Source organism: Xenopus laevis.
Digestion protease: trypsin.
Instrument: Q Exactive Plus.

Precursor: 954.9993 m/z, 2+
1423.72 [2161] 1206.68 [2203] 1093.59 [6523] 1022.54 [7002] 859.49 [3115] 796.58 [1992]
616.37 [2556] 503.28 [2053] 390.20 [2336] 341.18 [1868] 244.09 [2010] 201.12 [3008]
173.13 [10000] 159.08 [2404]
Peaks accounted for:
- y3, 390.20
- y4, 503.28
- y5, 616.37
- y8, 859.49
- y9, 1022.54
- y10, 1093.59
- y11, 1206.68
- b2, 201.12
- b4-H2O, 341.18
- a2, 173.13
- int(SA), 159.08
- int(QD), 244.09
Likeliest peptide: TVSAQDTLAYATALLNEK (probable)
Modifications: none | Formula: C83H137N21O30 | Calculated monoisotopic mass: 1907.9840 Da | Error: +0.0 ppm | Precursor neutral mass: 1907.984 Da | Residues whose order the peaks leave open: T1-V2, S3-T7, A11-A13, N16-K18